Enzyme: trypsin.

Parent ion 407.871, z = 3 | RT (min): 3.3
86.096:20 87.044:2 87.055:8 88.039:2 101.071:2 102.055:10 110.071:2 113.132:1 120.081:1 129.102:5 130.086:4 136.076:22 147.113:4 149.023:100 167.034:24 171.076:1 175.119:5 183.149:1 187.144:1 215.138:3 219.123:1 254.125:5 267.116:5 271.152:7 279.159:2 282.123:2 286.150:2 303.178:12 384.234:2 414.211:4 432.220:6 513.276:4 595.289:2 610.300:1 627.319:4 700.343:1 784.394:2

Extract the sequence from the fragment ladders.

From precursor m/z 407.871 and charge 3+, the neutral mass comes to 1220.591 Da.

Beginning at water plus a proton (19.018), read the y ions from the C-terminus:
y1 175.119: +156.101 = R
y2 303.178: +128.059 = Q
y3 432.220: +129.042 = E
y4 595.289: +163.069 = Y
The last y ion falls 626.31 short of MH+, which corresponds to a gap, not read here

We read the b series from the N-terminus, starting from a proton (1.007):
b2 271.152: +270.145 = possibly N + R (order not shown)
b3 384.234: +113.082 = L/I
b4 513.276: +129.042 = E
b5 627.319: +114.043 = N

That gives [gap 270.145]LENYEQR; these steps do not settle the rest. L is written for L/I.

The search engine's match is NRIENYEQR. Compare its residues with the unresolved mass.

NR accounts for the 270.145 gap (calc. 270.144).
Peptide mass: 1220.590 Da (calculated).

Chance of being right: 0.99
Fragment assignments: [(175.12, "y1"), (303.18, "y2"), (432.22, "y3"), (595.29, "y4"), (271.15, "b2"), (384.23, "b3"), (513.28, "b4"), (627.32, "b5"), (286.15, "y2-NH3"), (414.21, "y3-H2O"), (254.13, "b2-NH3"), (610.30, "b5-NH3"), (87.06, "a1"), (86.10, "Imm-L/I"), (101.07, "Imm-Q"), (102.06, "Imm-E"), (136.08, "Imm-Y")]